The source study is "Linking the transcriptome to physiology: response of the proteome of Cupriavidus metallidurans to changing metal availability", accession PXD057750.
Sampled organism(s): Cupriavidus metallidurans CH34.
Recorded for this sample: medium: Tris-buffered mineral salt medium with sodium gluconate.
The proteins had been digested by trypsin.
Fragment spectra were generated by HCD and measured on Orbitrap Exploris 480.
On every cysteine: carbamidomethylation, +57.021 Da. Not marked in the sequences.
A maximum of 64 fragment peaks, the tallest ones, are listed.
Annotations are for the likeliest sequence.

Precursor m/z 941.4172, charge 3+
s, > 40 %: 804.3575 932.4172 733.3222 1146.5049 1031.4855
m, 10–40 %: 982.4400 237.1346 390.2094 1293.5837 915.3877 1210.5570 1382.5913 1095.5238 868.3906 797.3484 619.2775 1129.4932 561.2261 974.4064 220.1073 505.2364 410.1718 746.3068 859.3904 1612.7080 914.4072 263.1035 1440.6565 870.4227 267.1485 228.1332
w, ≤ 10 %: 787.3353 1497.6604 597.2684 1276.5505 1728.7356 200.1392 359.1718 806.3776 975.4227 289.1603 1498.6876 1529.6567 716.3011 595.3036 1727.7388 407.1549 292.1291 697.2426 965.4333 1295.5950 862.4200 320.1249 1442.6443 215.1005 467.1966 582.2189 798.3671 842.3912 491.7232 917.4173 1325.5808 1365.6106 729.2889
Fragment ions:
ion	m/z
y2	289.1603
y3	390.2094
y4	505.2364
y5	619.2775
y6	733.3222
y7	804.3575
y8	932.4172
y9	1031.4855
y10	1146.5049
y11	1293.5837
y12	1440.6565
y13	1497.6604
y14	1612.7080
y15	1727.7388
b2	237.1346
b5	595.3036
b7	797.3484
b8	868.3906
b9	982.4400
b9^2	491.7232
b10	1095.5238
b11	1210.5570
b12	1325.5808
b13	1382.5913
b14	1529.6567
y6-NH3	716.3011
y7-NH3	787.3353
y8-H2O	914.4072
y8-NH3	915.3877
y10-NH3	1129.4932
y11-NH3	1276.5505
b11-NH3^2	597.2684
internal NL-CO	200.1392
internal DV	215.1005
internal NL	228.1332
internal FD	263.1035
internal N[+0.9840]GF	320.1249
internal PFN	359.1718
internal FFD	410.1718
internal PFNSD	561.2261
y15 M+1	1728.7356
Ranking: {"VHPFNSDANLDN[+0.9840]GFFDVQANNDTNR": 0.99}
Mods: deamidation on N12 | Theoretical neutral mass: 2821.2328 Da | Share of listed intensity explained: 83% | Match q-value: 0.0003 | Protein match: N-acetyl-gamma-glutamyl-phosphate reductase (argC1, Q1LS42) | Precursor neutral mass: 2821.230 Da | Order taken from the database: V1-H2, P3-N5, S6-D7, N24-R25